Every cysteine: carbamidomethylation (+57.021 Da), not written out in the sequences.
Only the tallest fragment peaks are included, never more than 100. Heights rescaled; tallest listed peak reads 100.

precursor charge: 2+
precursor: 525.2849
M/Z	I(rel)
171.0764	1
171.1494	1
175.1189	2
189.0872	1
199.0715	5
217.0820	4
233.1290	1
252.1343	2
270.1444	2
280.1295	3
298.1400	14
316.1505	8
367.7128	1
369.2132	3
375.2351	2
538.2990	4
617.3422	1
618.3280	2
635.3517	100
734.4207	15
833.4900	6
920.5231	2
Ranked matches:
1. ESVVPYTVR | 0.99
Modified residues: none; Molecular formula: C47H76N12O15; Monoisotopic mass: 1048.5553 Da; Precursor error: -0.1 ppm; Matched intensity: 92%; Precursor neutral mass: 1048.555 Da
Peak labels: 175.1189 is y1, 189.0872 is a2, 199.0715 is b2-H2O, 217.0820 is b2, 298.1400 is b3-H2O, 316.1505 is b3, 367.7128 is y6++, 375.2351 is y3, 538.2990 is y4, 617.3422 is y5-H2O, 618.3280 is y5-NH3, 635.3517 is y5, 734.4207 is y6, 833.4900 is y7, 920.5231 is y8

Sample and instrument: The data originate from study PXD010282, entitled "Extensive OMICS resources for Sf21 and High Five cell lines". Species in the dataset: Spodoptera frugiperda and Trichoplusia ni. The proteins were cleaved with trypsin. Where isotope peaks gave a fragment's charge, it was converted to its singly charged m/z.